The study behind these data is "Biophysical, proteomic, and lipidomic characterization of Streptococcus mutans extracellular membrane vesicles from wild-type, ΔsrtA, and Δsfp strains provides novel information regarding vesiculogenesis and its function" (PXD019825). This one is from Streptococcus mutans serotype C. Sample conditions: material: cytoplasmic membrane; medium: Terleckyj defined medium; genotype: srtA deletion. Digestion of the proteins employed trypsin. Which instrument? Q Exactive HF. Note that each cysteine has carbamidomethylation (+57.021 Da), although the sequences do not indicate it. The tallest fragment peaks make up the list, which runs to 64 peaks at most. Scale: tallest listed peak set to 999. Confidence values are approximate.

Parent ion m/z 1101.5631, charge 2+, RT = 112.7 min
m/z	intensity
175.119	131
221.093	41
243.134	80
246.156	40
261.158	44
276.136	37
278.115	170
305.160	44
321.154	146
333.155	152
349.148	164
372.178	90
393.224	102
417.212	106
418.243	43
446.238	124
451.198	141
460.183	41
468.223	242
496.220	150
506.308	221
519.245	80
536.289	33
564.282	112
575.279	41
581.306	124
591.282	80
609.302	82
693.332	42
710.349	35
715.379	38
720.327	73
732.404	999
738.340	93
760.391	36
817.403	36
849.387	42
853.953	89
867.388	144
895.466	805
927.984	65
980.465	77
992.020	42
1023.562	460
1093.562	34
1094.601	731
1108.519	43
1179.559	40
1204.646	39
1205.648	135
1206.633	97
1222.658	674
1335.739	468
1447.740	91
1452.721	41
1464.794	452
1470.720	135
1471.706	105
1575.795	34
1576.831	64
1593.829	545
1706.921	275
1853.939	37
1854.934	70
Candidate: YGGAFLEELQAKYPELFAR
Assignment confidence: 99%
PTMs: none
Formula: C104H152N24O29
Error: -1.8 ppm
Share of listed intensity explained: 84%
Backbone bonds with an ion: 16 of 18
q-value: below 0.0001
Residues the ladder does not order: Y1-G2, P14-E15
Interpreted peaks:
- 175.12: y1
- 221.09: b2
- 243.13: int. LE
- 246.16: y2
- 261.16: int. FL
- 276.14: int. GAF
- 278.12: b3
- 321.15: a4
- 333.16: int. GGAF
- 349.15: b4
- 372.18: int. LEE
- 393.22: y3
- 468.22: a5
- 496.22: b5
- 506.31: y4
- 519.25: int. FLEE
- 581.31: a6
- 609.30: b6
- 710.35: a7
- 715.38: y6-NH3
- 720.33: b7-H2O
- 732.40: y6
- 738.34: b7
- 849.39: b8-H2O
- 853.95: y14++
- 867.39: b8
- 895.47: y7
- 980.47: b9
- 1023.56: y8
- 1094.60: y9
- 1108.52: b10
- 1179.56: b11
- 1204.65: y10-H2O
- 1222.66: y10
- 1335.74: y11
- 1447.74: y12-NH3
- 1452.72: b13-H2O
- 1464.79: y12
- 1470.72: b13
- 1593.83: y13
- 1706.92: y14